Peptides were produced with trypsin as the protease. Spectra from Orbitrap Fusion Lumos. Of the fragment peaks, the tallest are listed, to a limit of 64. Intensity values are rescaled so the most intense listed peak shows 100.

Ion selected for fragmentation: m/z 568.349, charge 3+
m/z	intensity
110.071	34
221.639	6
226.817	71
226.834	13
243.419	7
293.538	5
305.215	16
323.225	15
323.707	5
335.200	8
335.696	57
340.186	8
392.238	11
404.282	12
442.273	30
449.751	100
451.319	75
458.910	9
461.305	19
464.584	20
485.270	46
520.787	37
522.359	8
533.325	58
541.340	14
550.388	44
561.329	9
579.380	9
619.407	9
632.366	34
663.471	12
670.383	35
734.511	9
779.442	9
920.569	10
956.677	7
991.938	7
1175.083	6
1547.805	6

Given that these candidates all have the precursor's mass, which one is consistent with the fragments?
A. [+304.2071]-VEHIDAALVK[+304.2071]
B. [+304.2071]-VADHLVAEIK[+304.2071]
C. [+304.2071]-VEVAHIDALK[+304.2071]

A

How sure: 99%
Peak assignments: 110.071 [H immonium]; 305.215 [cleaved tag]; 335.696 [b3^2]; 392.238 [b4^2]; 404.282 [b1]; 449.751 [b5^2]; 451.319 [y1]; 485.270 [b6^2]; 520.787 [b7^2]; 533.325 [b2]; 550.388 [y2]; 663.471 [y3]; 670.383 [b3]; 734.511 [y4]; 920.569 [y6]